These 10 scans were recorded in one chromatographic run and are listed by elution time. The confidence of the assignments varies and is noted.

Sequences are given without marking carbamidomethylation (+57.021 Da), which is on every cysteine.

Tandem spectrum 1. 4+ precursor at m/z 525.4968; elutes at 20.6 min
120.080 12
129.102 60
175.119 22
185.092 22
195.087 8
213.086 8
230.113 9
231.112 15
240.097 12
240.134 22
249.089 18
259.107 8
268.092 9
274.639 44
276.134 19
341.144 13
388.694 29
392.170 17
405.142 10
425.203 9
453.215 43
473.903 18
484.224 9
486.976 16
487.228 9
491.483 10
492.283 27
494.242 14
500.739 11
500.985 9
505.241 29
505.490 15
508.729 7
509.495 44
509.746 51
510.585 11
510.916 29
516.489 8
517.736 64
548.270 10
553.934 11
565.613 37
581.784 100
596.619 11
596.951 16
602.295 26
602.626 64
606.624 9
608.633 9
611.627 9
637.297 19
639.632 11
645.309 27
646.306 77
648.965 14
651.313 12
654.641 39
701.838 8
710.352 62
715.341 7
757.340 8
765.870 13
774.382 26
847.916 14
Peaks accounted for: [(175.12, "y1"), (392.17, "y3"), (548.27, "y4"), (274.64, "y4++"), (388.69, "y6++"), (453.22, "y7++"), (517.74, "y8++"), (581.78, "y9++"), (646.31, "y10++"), (710.35, "y11++"), (473.90, "y11+++"), (774.38, "y12++"), (847.92, "y13++"), (565.61, "y13+++"), (651.31, "y15+++"), (405.14, "b3"), (508.73, "y8-H2O++"), (637.30, "y10-H2O++"), (701.84, "y11-NH3++"), (765.87, "y12-NH3++"), (213.09, "b2-CH4SO"), (341.14, "b3-CH4SO"), (249.09, "a2"), (509.50, "prec-CH4SO++++"), (276.13, "internal QF"), (120.08, "F immonium"), (509.75, "prec-CH4SO++++ 13C")]
Rank 1: M[Oxidation]EQFQKEKEELDRGCR (confident, 99%)
Bonds covered: 12 of 15
Measured neutral mass: 2097.958 Da

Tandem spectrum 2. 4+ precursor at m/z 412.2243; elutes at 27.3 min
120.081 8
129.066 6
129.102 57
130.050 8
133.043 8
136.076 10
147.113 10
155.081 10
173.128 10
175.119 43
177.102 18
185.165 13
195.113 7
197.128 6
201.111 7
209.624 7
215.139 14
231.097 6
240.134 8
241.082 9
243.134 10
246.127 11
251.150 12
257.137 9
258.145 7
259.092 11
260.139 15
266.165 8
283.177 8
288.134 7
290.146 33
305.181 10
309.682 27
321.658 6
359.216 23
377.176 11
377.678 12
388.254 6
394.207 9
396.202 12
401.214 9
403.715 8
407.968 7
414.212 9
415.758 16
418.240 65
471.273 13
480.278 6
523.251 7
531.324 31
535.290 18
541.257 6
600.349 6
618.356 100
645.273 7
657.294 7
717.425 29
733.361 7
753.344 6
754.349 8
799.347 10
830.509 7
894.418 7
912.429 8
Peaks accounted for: [(175.12, "y1"), (290.15, "y2"), (418.24, "y3"), (209.62, "y3++"), (531.32, "y4"), (266.17, "y4++"), (618.36, "y5"), (309.68, "y5++"), (717.43, "y6"), (359.22, "y6++"), (830.51, "y7"), (415.76, "y7++"), (480.28, "y8++"), (401.21, "y3-NH3"), (201.11, "y3-NH3++"), (600.35, "y5-H2O"), (471.27, "y8-H2O++"), (283.18, "b2-NH3"), (541.26, "b4-NH3"), (799.35, "b6-NH3"), (912.43, "b7-NH3"), (407.97, "prec-NH3++++"), (215.14, "internal EL-CO"), (231.10, "internal EE-CO"), (240.13, "internal KE-H2O"), (241.08, "internal EE-H2O"), (243.13, "internal EL"), (258.15, "internal KE"), (259.09, "internal EE")]
Rank 1: [Carbamyl]-KKEEEELVSLKDR (confident, 99%)
Bonds covered: 8 of 12
Measured neutral mass: 1644.868 Da

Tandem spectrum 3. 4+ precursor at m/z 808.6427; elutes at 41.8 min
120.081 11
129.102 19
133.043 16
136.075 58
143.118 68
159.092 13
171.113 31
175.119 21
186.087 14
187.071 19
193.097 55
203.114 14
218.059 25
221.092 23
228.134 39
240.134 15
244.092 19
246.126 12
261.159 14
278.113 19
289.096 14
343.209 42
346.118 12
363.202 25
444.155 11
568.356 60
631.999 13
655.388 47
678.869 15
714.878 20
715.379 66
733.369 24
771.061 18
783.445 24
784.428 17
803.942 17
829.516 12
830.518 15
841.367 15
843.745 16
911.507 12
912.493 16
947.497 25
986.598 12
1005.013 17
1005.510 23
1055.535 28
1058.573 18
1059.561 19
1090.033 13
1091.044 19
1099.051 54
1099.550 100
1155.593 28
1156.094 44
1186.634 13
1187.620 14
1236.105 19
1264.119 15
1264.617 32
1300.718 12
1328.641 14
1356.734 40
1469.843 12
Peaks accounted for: [(175.12, "y1"), (343.21, "y3"), (568.36, "y5"), (655.39, "y6"), (783.45, "y7"), (911.51, "y8"), (1058.57, "y9"), (1186.63, "y10"), (1356.73, "y12"), (678.87, "y12++"), (803.94, "y14++"), (947.50, "y17++"), (632.00, "y17+++"), (1005.01, "y18++"), (1055.54, "y19++"), (1099.05, "y20++"), (1155.59, "y21++"), (1264.12, "y23++"), (171.11, "b2"), (228.13, "b3"), (143.12, "a2"), (186.09, "internal GAG"), (187.07, "internal GQ[Deamidated]"), (193.10, "internal GY-CO"), (218.06, "internal GC"), (221.09, "internal GY"), (244.09, "internal GQ[Deamidated]G"), (278.11, "internal GYG"), (289.10, "internal AGC"), (346.12, "internal GAGC"), (120.08, "F immonium"), (133.04, "C(cam) immonium"), (136.08, "Y immonium"), (1005.51, "y18++ 13C"), (1099.55, "y20++ 13C"), (1156.09, "y21++ 13C"), (1264.62, "y23++ 13C")]
Rank 1: GIGYGQ[Deamidated]GAGCLSTDTGEHLGLQFQQSPKPAR (leaning, 75%) / GIGYGQGAGCLSTDTGEHLGLQFQQSPKPAR with an M+1 precursor (doubtful, 25%)
Measured neutral mass: 3230.542 Da

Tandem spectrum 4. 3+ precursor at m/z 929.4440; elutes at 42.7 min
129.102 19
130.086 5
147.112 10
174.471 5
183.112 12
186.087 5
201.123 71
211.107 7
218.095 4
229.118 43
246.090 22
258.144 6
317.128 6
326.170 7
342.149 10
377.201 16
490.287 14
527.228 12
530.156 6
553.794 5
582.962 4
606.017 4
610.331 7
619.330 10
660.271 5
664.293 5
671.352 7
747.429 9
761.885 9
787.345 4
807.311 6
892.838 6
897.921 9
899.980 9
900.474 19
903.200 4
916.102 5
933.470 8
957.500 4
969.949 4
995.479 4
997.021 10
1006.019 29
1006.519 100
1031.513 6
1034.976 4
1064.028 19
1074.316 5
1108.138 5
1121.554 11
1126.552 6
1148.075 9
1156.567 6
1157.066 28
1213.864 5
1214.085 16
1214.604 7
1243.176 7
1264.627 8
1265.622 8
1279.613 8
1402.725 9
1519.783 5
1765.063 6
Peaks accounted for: [(147.11, "y1"), (377.20, "y3"), (490.29, "y4"), (619.33, "y5"), (747.43, "y6"), (900.47, "y15++"), (1006.52, "y17++"), (1064.03, "y18++"), (1121.55, "y19++"), (1157.07, "y20++"), (1214.09, "y21++"), (1279.61, "y22++"), (229.12, "b2"), (660.27, "b6"), (129.10, "y1-H2O"), (130.09, "y1-NH3"), (258.14, "y2-H2O"), (1148.08, "y20-H2O++"), (211.11, "b2-H2O"), (342.15, "b3-H2O"), (527.23, "b5-H2O"), (201.12, "a2"), (186.09, "internal NA"), (218.10, "internal MN-CO"), (246.09, "internal MN"), (317.13, "internal MNA"), (326.17, "internal PDL")]
Rank 1: EVMNADDPDLQ[Deamidated]RPDEEAIKEITEK (confident, 99%)
Bonds covered: 12 of 23
Measured neutral mass: 2785.310 Da

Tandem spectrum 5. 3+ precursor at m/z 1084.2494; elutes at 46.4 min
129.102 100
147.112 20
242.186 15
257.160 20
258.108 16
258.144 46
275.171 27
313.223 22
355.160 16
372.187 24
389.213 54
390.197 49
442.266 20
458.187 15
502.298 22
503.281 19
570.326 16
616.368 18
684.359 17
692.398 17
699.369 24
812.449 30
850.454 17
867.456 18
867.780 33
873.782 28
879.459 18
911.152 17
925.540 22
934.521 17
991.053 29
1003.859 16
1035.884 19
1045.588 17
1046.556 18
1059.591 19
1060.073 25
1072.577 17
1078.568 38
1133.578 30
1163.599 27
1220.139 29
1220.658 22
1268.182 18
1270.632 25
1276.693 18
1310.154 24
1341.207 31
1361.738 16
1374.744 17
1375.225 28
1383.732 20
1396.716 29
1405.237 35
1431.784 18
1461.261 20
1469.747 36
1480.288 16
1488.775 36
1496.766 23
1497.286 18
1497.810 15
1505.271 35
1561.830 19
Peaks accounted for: [(147.11, "y1"), (275.17, "y2"), (390.20, "y3"), (503.28, "y4"), (616.37, "y5"), (1046.56, "y9"), (1133.58, "y10"), (1270.63, "y11"), (1383.73, "y12"), (1163.60, "y20++"), (1220.14, "y21++"), (1276.69, "y22++"), (1341.21, "y23++"), (1405.24, "y24++"), (1469.75, "y25++"), (1505.27, "y26++"), (1003.86, "y26+++"), (1561.83, "y27++"), (242.19, "b2"), (313.22, "b3"), (442.27, "b4"), (570.33, "b5"), (699.37, "b6"), (812.45, "b7"), (925.54, "b8"), (934.52, "b16++"), (991.05, "b17++"), (1059.59, "b18++"), (1374.74, "b24++"), (1488.78, "b26++"), (129.10, "y1-H2O"), (257.16, "y2-H2O"), (258.14, "y2-NH3"), (372.19, "y3-H2O"), (1268.18, "y22-NH3++"), (1396.72, "y24-NH3++"), (1461.26, "y25-NH3++"), (1496.77, "y26-NH3++"), (1480.29, "b26-NH3++"), (1078.57, "prec-NH3+++"), (258.11, "internal EQ"), (458.19, "internal AEQE")]
Rank 1: KLAEQELIETSERVQLLHSQNTSLIN[Deamidated]QK (leaning, 75%) / KLAEQELIETSERVQLLHSQ[Deamidated]NTSLINQK (doubtful, 15%) / KLAEQELIETSERVQLLHSQN[Deamidated]TSLINQK (doubtful, 10%)
Measured neutral mass: 3249.726 Da

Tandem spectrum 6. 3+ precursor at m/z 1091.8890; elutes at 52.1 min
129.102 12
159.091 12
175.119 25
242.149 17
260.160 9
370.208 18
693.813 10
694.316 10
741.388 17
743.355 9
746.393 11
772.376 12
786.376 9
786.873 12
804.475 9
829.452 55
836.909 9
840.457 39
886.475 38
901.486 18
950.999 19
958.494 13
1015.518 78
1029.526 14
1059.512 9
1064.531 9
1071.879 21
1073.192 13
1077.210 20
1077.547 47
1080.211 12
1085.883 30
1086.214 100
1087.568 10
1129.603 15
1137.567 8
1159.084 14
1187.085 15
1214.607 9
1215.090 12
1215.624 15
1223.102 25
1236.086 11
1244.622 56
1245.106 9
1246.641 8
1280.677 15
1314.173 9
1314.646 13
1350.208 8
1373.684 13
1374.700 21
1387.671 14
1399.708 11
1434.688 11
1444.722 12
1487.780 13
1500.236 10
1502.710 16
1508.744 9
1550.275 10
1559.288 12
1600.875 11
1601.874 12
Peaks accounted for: [(175.12, "y1"), (829.45, "y8"), (958.49, "y9"), (1215.62, "y11"), (886.48, "y15++"), (951.00, "y16++"), (1015.52, "y17++"), (1187.09, "y20++"), (242.15, "b2"), (370.21, "b3"), (901.49, "b7"), (1129.60, "b9"), (1244.62, "b10"), (1502.71, "b12"), (1223.10, "b19++"), (1550.28, "b26++"), (1236.09, "y21-NH3++"), (1387.67, "y23-NH3++"), (1085.88, "prec-H2O+++"), (1086.21, "prec-NH3+++"), (159.09, "W immonium")]
Rank 1: LQQLFRDVEDEETWIREKEPIAASTNR (fairly confident, 90%)
Bonds covered: 11 of 26
Measured neutral mass: 3272.645 Da

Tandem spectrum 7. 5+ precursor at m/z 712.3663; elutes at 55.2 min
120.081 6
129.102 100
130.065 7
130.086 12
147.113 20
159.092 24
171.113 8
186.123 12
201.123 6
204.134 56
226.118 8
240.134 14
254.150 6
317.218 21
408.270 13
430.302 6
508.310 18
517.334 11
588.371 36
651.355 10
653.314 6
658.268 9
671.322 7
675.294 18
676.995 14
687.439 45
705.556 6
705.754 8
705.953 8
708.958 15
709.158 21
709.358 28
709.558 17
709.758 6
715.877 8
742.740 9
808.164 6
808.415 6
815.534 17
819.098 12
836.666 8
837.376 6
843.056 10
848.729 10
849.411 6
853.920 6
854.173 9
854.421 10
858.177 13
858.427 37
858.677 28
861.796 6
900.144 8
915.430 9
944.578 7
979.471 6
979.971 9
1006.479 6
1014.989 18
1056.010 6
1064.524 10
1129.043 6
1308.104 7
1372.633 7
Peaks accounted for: [(147.11, "y1"), (204.13, "y2"), (317.22, "y3"), (430.30, "y4"), (517.33, "y5"), (588.37, "y6"), (687.44, "y7"), (815.53, "y8"), (408.27, "y8++"), (944.58, "y9"), (508.31, "y10++"), (651.36, "y13++"), (715.88, "y14++"), (742.74, "y21+++"), (819.10, "y23+++"), (861.80, "y24+++"), (675.29, "b6"), (979.47, "b16++"), (653.31, "b16+++"), (1014.99, "b17++"), (677.00, "b17+++"), (1064.52, "b18++"), (1129.04, "b19++"), (129.10, "y1-H2O"), (130.09, "y1-NH3"), (186.12, "y2-H2O"), (658.27, "b6-NH3"), (1006.48, "b17-NH3++"), (1056.01, "b18-NH3++"), (708.96, "prec-NH3^5"), (171.11, "internal AV"), (201.12, "internal SL"), (159.09, "W immonium"), (709.16, "prec-NH3^5 13C"), (709.36, "prec-NH3^5 13C2"), (709.56, "prec-NH3^5 13C3"), (979.97, "b16++ 13C")]
Rank 1: KSDTNEWNKNDDRLLQAVENGDAEKVASLLGK (confident, 99%)
Bonds covered: 18 of 31
Measured neutral mass: 3556.795 Da

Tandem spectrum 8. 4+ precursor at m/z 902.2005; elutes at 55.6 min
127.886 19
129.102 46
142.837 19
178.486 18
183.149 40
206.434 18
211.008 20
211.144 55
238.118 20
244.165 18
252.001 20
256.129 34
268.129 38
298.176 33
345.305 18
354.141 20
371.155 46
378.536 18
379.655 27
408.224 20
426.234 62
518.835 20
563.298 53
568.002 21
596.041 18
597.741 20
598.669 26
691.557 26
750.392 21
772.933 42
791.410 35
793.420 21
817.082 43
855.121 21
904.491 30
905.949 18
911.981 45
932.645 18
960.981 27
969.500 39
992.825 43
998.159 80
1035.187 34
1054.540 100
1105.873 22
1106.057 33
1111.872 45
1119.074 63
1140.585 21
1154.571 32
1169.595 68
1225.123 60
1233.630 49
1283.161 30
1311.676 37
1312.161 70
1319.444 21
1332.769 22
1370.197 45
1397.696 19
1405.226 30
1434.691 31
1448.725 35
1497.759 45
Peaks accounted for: [(563.30, "y4"), (791.41, "y6"), (904.49, "y7"), (772.93, "y12++"), (911.98, "y14++"), (969.50, "y15++"), (1054.54, "y17++"), (1119.07, "y18++"), (1169.60, "y19++"), (1233.63, "y20++"), (1283.16, "y21++"), (1311.68, "y22++"), (998.16, "y26+++"), (129.10, "y1-H2O"), (960.98, "y15-NH3++"), (1225.12, "y20-NH3++"), (268.13, "b3-H2O"), (238.12, "internal PSA-H2O"), (256.13, "internal PSA"), (298.18, "internal PLS"), (371.16, "internal PSAN[Deamidated]"), (426.23, "internal PLSQ")]
Rank 1: STPLSQPSAN[Deamidated]GVQTEGLDYDRLKQDILDEMRK (leaning, 75%) / STPLSQ[Deamidated]PSANGVQTEGLDYDRLKQDILDEMRK (doubtful, 10%)
Measured neutral mass: 3604.773 Da

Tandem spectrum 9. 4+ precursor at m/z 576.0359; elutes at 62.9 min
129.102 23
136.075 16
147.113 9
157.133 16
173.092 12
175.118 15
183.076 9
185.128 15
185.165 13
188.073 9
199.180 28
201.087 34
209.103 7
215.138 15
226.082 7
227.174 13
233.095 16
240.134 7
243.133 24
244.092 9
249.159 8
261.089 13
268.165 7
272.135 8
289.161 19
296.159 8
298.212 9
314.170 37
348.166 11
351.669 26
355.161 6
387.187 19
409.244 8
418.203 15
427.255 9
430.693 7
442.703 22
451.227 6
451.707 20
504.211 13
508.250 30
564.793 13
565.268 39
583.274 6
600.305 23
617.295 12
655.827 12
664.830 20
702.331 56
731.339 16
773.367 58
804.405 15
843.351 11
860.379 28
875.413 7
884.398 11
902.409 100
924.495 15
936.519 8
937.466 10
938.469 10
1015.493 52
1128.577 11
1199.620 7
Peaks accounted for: [(175.12, "y1"), (289.16, "y2"), (418.20, "y3"), (565.27, "y4"), (702.33, "y5"), (351.67, "y5++"), (773.37, "y6"), (387.19, "y6++"), (902.41, "y7"), (451.71, "y7++"), (1015.49, "y8"), (508.25, "y8++"), (1128.58, "y9"), (564.79, "y9++"), (1199.62, "y10"), (600.31, "y10++"), (664.83, "y11++"), (261.09, "b2"), (504.21, "b4"), (617.30, "b5"), (731.34, "b6"), (860.38, "b7"), (430.69, "b7++"), (272.14, "y2-NH3"), (884.40, "y7-H2O"), (442.70, "y7-H2O++"), (655.83, "y11-H2O++"), (244.09, "b4-NH3++"), (843.35, "b7-NH3"), (233.10, "a2"), (157.13, "internal AL-CO"), (173.09, "internal Q[Deamidated]A-CO"), (185.13, "internal AL"), (199.18, "internal LI-CO"), (201.09, "internal Q[Deamidated]A"), (209.10, "internal AH"), (215.14, "internal EL-CO"), (227.17, "internal LI"), (243.13, "internal EL"), (298.21, "internal ALI"), (314.17, "internal LQ[Deamidated]A"), (427.26, "internal LQ[Deamidated]AL"), (451.23, "internal IEAH")]
Rank 1: MEKDLNELQ[Deamidated]ALIEAHFENR (confident, 98%)
Bonds covered: 16 of 18
Measured neutral mass: 2300.114 Da

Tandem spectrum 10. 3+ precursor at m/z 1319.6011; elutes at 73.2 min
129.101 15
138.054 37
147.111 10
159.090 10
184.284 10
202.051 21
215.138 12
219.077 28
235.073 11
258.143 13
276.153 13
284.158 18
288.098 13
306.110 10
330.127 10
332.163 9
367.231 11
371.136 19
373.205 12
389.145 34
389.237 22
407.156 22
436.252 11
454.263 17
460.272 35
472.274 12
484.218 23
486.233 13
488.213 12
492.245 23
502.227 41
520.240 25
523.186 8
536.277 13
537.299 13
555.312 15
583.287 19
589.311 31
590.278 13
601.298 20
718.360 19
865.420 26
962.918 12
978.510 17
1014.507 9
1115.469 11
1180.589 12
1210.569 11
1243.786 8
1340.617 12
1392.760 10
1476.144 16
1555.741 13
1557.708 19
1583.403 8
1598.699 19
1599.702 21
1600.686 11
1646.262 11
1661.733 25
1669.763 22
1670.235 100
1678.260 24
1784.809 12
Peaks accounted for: [(147.11, "y1"), (276.15, "y2"), (389.24, "y3"), (460.27, "y4"), (589.31, "y5"), (718.36, "y6"), (865.42, "y7"), (978.51, "y8"), (1180.59, "y10"), (1669.76, "y29++"), (219.08, "b2"), (306.11, "b3"), (407.16, "b4"), (520.24, "b5"), (1784.81, "b32++"), (129.10, "y1-H2O"), (258.14, "y2-H2O"), (288.10, "b3-H2O"), (389.15, "b4-H2O"), (502.23, "b5-H2O"), (555.31, "b6-CH4SO"), (601.30, "b6-H2O"), (492.25, "a5"), (330.13, "internal EEA"), (367.23, "internal GPVL"), (536.28, "internal PQGGPV"), (159.09, "W immonium")]
Rank 1: AM[Oxidation]STLVPQGGPVLCRDEMEEWSASEAMLFEEALEK (fairly confident, 90%)
Bonds covered: 14 of 34
Measured neutral mass: 3955.781 Da

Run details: Organism: Homo sapiens. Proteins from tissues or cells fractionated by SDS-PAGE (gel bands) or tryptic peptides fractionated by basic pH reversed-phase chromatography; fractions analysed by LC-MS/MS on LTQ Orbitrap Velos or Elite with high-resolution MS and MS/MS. Sample details: clinical group: histologically normal; time: fetal; material: heart; extract: basic reversed-phase peptide fractionation; method: basic reversed-phase fractionation, LTQ Orbitrap Elite; fraction: 04. Digestion of the proteins employed trypsin. The data were collected using HCD fragmentation.